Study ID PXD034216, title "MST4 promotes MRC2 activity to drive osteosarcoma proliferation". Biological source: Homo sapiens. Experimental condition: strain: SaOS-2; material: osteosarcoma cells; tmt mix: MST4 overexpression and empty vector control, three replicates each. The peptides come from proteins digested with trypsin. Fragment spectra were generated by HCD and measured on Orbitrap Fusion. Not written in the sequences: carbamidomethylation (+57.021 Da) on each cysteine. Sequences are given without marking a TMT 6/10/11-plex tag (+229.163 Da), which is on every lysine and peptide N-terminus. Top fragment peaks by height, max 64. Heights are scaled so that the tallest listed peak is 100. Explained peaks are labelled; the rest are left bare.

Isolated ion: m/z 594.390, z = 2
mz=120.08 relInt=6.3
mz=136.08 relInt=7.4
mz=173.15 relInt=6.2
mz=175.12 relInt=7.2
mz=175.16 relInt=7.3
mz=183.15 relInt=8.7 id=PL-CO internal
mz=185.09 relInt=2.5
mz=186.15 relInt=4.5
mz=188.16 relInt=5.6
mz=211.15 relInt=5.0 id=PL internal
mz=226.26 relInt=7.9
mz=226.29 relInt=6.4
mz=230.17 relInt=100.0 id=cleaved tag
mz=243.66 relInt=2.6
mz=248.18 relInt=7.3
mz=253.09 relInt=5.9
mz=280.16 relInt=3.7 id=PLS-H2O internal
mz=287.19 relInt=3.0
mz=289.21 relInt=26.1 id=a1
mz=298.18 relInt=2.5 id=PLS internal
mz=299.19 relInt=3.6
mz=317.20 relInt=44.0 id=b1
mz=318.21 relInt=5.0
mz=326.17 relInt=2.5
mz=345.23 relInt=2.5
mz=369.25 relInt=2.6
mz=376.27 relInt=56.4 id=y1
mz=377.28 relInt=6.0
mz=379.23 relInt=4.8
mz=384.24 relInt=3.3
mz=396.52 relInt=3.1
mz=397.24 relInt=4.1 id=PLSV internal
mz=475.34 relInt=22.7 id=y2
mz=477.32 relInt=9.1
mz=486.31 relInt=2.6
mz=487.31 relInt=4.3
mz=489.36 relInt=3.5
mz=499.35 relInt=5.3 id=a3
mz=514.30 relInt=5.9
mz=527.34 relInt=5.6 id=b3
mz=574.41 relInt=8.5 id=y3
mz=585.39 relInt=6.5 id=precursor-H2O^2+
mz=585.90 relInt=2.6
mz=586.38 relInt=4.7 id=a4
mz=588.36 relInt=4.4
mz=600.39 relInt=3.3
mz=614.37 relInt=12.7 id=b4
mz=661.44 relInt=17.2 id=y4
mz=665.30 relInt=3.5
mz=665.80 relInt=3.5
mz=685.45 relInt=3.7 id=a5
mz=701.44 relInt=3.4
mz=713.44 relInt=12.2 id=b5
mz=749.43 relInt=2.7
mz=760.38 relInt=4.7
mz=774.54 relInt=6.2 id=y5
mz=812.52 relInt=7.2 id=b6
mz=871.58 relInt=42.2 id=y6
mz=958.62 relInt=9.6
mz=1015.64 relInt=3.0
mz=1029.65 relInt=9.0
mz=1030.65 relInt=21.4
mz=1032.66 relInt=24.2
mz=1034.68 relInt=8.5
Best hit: SPLSVVK
Chance of being right: 99%
Modified residues: only the fixed ones
Formula: C49[13C]8H100N10[15N]2O14
Calculated monoisotopic mass: 1186.7691 Da
Explained intensity: 63%
Bond coverage: 6 of 6
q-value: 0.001
Organism: Homo sapiens